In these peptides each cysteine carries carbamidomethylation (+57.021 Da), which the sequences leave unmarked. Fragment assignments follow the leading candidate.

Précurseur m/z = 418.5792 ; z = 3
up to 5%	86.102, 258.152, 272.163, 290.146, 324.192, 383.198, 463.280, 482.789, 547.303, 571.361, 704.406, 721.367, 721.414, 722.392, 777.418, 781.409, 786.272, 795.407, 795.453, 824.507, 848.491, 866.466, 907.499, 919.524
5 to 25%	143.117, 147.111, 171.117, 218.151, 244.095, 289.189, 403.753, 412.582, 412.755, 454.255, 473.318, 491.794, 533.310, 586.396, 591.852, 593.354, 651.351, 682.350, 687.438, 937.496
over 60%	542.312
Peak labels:
* 147.111 = y1
* 218.151 = y2
* 289.189 = y3
* 473.318 = y5
* 586.396 = y6
* 687.438 = y7
* 824.507 = y8
* 412.755 = y8^2+
* 463.280 = y9^2+
* 491.794 = y10^2+
* 542.312 = y11^2+
* 591.852 = y12^2+
* 171.117 = b2
* 272.163 = b3
* 781.409 = b8
* 403.753 = y8-H2O^2+
* 482.789 = y10-H2O^2+
* 533.310 = y11-H2O^2+
* 143.117 = a2
* 412.582 = precursor-H2O^3+
Peptide: AVTGTHTLALAAK
Confidence in the match: 99%
Alternative assignments: none
PTMs: none | Share of listed intensity explained: 71% | Cleavages seen: 11 of 12 | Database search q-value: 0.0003 | Protein: Translation initiation factor eIF2B subunit beta (EIF2B2, P49770) | Residues: 247-259

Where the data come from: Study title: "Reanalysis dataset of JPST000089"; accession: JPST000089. The sample was prepared from Homo sapiens. Experimental condition: strain: TIG-120; material: dermal fibroblast cells. Digestion was done with trypsin. Run on TripleTOF 5600.